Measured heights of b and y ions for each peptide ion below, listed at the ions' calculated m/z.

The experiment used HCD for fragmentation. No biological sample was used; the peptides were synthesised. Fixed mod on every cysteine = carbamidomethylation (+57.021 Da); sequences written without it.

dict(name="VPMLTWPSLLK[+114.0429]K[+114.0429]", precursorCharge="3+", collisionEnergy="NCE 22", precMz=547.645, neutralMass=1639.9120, peak_list=[(261.156, 39, "y1"), (308.692, 26, "y3^2"), (365.235, 15, "y4^2"), (457.277, 94, "y6^2"), (503.294, 100, "y2"), (542.301, 51, "b5"), (550.317, 27, "y7^2"), (616.378, 100, "y3"), (690.889, 9, "b11^2"), (722.903, 8, "y10^2"), (728.380, 49, "b6"), (729.462, 29, "y4"), (816.494, 26, "y5"), (912.465, 40, "b8"), (1025.549, 50, "b9")])

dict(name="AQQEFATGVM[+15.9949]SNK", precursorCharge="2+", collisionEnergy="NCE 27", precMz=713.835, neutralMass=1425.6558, peak_list=[(147.113, 6, "y1"), (200.103, 97, "b2"), (261.156, 7, "y2"), (328.162, 45, "b3"), (348.188, 20, "y3"), (376.684, 1, "y7^2"), (457.204, 39, "b4"), (485.737, 3, "y9^2"), (495.223, 38, "y4"), (594.292, 10, "y5"), (604.273, 18, "b5"), (614.287, 32, "y11^2"), (651.313, 75, "y6"), (675.310, 12, "b6"), (678.317, 7, "y12^2"), (752.361, 93, "y7"), (776.357, 7, "b7"), (823.398, 100, "y8"), (833.379, 3, "b8"), (932.447, 5, "b9"), (970.466, 94, "y9"), (1079.483, 2, "b10"), (1099.509, 61, "y10"), (1227.567, 61, "y11")])

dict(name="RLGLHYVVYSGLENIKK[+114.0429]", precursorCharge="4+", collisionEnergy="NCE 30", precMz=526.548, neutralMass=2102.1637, peak_list=[(261.156, 11, "y1"), (289.182, 30, "b5^2"), (370.714, 73, "b6^2"), (389.251, 19, "y2"), (420.248, 100, "b7^2"), (429.756, 5, "y6^2"), (440.298, 14, "b4"), (455.258, 4, "y11^3"), (469.782, 100, "b8^2"), (502.335, 12, "y3"), (551.314, 32, "b9^2"), (577.357, 33, "b5"), (583.314, 5, "y9^2"), (594.830, 12, "b10^2"), (616.378, 25, "y4"), (623.341, 61, "b11^2"), (679.883, 10, "b12^2"), (740.420, 12, "b6"), (744.404, 13, "b13^2"), (745.420, 27, "y5"), (839.489, 14, "b7"), (858.504, 9, "y6"), (938.557, 21, "b8"), (1002.558, 6, "y8")])

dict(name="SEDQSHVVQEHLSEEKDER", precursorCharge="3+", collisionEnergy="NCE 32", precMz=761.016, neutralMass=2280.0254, peak_list=[(175.119, 13, "y1"), (217.082, 17, "b2"), (304.162, 100, "y2"), (332.109, 7, "b3"), (419.188, 3, "y3"), (503.246, 7, "y8^2"), (547.199, 3, "b5"), (547.283, 7, "y4"), (571.775, 13, "y9^2"), (636.297, 7, "y10^2"), (638.781, 30, "b11^2"), (676.326, 10, "y5"), (684.258, 13, "b6"), (695.323, 13, "b12^2"), (700.326, 7, "y11^2"), (738.839, 3, "b13^2"), (749.860, 20, "y12^2"), (783.327, 13, "b7"), (799.394, 17, "y13^2"), (805.369, 10, "y6"), (867.924, 23, "y14^2"), (882.395, 10, "b8"), (892.401, 53, "y7"), (911.440, 20, "y15^2"), (975.469, 3, "y16^2"), (989.443, 33, "b17^2"), (1005.485, 23, "y8"), (1010.454, 7, "b9"), (1032.983, 10, "y17^2"), (1139.496, 13, "b10"), (1142.544, 3, "y9")])

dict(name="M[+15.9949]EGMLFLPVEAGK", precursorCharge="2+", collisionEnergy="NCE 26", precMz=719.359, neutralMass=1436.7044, peak_list=[(147.113, 2, "y1"), (204.134, 9, "y2"), (275.171, 12, "y3"), (277.085, 42, "b2"), (334.107, 46, "b3"), (404.214, 11, "y4"), (465.147, 39, "b4"), (503.282, 2, "y5"), (578.231, 23, "b5"), (600.335, 100, "y6"), (713.419, 56, "y7"), (725.300, 15, "b6"), (838.384, 16, "b7"), (860.488, 98, "y8"), (973.572, 70, "y9"), (1034.505, 2, "b9"), (1104.612, 17, "y10"), (1161.634, 47, "y11"), (1163.547, 2, "b10"), (1234.585, 2, "b11"), (1290.676, 5, "y12")])

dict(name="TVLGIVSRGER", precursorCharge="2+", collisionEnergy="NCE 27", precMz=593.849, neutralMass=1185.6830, peak_list=[(175.119, 100, "y1"), (201.123, 61, "b2"), (314.207, 11, "b3"), (361.183, 16, "y3"), (371.229, 20, "b4"), (408.738, 6, "y7^2"), (437.249, 15, "y8^2"), (484.313, 13, "b5"), (493.791, 46, "y9^2"), (543.325, 9, "y10^2"), (604.316, 12, "y5"), (703.385, 14, "y6"), (826.515, 9, "b8"), (873.490, 20, "y8"), (986.574, 13, "y9"), (1012.579, 85, "b10")])

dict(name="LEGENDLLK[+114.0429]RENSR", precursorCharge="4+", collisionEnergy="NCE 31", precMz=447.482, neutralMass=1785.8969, peak_list=[(175.119, 4, "y1"), (243.134, 14, "b2"), (300.155, 4, "b3"), (331.172, 14, "y5^2"), (376.194, 4, "y3"), (377.219, 2, "y8^3"), (429.198, 5, "b4"), (452.241, 41, "y6^2"), (453.576, 2, "y10^3"), (505.237, 3, "y4"), (508.783, 100, "y7^2"), (543.241, 2, "b5"), (565.325, 47, "y8^2"), (622.839, 45, "y9^2"), (658.268, 12, "b6"), (679.860, 67, "y10^2"), (744.382, 9, "y11^2"), (763.384, 5, "b12^2"), (772.892, 11, "y12^2")])